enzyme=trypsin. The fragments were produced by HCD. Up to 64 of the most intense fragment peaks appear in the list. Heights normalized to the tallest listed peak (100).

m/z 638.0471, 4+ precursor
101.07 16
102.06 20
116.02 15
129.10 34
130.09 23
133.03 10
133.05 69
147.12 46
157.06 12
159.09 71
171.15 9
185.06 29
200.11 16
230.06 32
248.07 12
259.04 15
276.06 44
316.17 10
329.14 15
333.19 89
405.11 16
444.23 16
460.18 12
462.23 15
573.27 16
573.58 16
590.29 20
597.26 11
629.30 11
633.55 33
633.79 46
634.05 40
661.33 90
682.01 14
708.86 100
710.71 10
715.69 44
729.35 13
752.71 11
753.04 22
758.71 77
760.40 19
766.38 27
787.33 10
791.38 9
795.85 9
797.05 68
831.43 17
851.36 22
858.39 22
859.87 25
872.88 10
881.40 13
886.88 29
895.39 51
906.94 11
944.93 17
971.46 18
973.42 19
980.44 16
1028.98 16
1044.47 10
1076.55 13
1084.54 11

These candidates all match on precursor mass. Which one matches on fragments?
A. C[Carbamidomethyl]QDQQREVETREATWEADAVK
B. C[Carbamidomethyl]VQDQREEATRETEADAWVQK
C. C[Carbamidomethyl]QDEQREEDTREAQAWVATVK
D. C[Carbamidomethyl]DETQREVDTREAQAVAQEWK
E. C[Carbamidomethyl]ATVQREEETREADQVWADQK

D, that is, C[Carbamidomethyl]DETQREVDTREAQAVAQEWK. Number of matched b and y ions: 3 for A, 2 for B, 2 for C, 23 for D and 2 for E.

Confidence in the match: 0.99
Matched peaks:
248.07  a2
276.06  b2
329.14  int(EAQ)
333.19  y2
405.11  b3
444.23  y3-18
460.18  b7^2+
462.23  y3
573.27  y4-17
573.58  b14^3+
590.29  y4
597.26  b15^3+
633.55  parent-18^4+
633.79  parent-17^4+
634.05  parent-17^4+ isotope
661.33  y5
682.01  y17^3+
708.86  y12^2+
715.69  y18^3+
758.71  y19^3+
760.40  y6
766.38  y13^2+
787.33  b13-17^2+
795.85  b13^2+
797.05  y20^3+
831.43  y7
851.36  b14-17^2+
859.87  b14^2+
886.88  b15-17^2+
895.39  b15^2+
944.93  b16^2+
980.44  b17^2+
1044.47  b18^2+